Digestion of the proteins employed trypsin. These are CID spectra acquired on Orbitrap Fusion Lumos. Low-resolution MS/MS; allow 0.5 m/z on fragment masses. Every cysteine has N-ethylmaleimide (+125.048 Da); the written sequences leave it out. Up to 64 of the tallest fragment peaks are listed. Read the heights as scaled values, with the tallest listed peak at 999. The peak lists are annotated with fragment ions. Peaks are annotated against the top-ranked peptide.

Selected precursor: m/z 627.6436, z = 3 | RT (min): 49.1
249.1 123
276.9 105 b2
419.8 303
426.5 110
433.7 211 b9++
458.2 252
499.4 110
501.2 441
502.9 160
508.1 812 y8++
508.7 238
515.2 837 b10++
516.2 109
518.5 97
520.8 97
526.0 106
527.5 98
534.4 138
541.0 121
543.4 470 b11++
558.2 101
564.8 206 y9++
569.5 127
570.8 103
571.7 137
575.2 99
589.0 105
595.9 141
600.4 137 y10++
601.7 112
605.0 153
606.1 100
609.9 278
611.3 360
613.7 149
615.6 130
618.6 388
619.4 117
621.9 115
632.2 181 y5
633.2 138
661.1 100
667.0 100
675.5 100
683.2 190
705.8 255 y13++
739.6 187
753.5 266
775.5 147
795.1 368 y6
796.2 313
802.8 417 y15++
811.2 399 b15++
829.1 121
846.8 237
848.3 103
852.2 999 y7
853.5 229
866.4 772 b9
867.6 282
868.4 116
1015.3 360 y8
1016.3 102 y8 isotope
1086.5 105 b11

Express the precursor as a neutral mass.
It comes to 1879.909 Da, via (m/z − 1.00728) × 3.

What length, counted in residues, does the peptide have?
Residue count: 17.

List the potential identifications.
YLGHPGGAIYGYEQDLK 0.99

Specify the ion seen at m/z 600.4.
Identity of m/z 600.4: y10++ - the last 10 residues (AIYGYEQDLK), charge 2+.

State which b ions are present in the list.
b2, b9, b10, b11 and b15.

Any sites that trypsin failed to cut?
No missed sites.